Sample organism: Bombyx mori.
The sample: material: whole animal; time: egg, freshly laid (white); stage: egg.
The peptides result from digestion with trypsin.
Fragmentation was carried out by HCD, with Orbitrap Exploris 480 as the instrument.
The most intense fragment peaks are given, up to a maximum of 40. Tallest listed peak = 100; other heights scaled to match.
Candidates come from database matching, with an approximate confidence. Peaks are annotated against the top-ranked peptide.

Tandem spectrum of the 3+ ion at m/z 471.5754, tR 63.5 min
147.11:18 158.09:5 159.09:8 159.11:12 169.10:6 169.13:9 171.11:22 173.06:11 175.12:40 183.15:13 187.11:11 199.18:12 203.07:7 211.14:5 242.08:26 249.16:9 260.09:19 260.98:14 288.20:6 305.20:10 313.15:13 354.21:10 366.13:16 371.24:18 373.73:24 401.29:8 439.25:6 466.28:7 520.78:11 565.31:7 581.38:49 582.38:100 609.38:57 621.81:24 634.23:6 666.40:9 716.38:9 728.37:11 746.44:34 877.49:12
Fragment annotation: 175.12 y1; 288.20 y2; 401.29 y3; 609.38 y5; 305.20 y5++; 746.44 y6; 373.73 y6++; 877.49 y7; 439.25 y7++; 520.78 y8++; 621.81 y10++; 171.11 b2; 158.09 y1-NH3; 366.13 internal-SDY
Possible identities:
- AVSDYMHHALLR, very strong
Elemental formula: C62H97N19O17S | Theoretical neutral mass: 1411.7031 Da | Mass error: +0.9 ppm | Explained intensity: 40% | Bonds covered: 8 of 11 | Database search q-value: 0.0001 | Observed mass: 1411.704 Da | Stretches of unproven order: A1-V2, S3-D4, H8-A9